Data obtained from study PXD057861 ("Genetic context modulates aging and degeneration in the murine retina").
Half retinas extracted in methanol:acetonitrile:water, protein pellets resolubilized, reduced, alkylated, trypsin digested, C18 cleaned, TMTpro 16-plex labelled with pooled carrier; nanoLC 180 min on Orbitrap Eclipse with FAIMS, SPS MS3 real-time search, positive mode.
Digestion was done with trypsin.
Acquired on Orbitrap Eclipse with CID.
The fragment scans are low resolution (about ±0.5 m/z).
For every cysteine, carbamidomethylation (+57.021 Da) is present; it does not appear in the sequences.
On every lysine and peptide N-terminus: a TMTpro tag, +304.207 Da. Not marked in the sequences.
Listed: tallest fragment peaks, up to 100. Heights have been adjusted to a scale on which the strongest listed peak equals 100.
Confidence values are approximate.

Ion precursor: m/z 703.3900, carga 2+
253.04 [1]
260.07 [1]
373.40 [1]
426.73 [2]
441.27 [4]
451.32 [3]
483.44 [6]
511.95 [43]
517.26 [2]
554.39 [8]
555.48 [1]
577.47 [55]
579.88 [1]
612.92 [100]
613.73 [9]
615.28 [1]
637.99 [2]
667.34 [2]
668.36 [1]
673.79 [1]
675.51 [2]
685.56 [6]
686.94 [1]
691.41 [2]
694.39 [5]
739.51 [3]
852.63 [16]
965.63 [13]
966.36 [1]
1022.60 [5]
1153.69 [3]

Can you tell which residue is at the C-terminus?
Tyrosine, symbol Y.

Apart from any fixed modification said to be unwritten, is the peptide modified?
Negative.

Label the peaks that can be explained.
y4 at 441.27, y5 at 554.39, y6 at 667.34, b4 at 739.51, b5 at 852.63, b6 at 965.63, b7 at 1022.60, b8 at 1153.69, precursor-H2O++ at 694.39, y6 iso1 at 668.36

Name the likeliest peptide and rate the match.
YSALIIGMAY
How sure: 99%
Runners-up: none

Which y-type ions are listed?
y4, y5 and y6.

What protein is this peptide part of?
ATP synthase F(0) complex subunit e, mitochondrial (Atp5me, Q06185), residues 16 to 25.

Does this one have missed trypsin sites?
None were missed.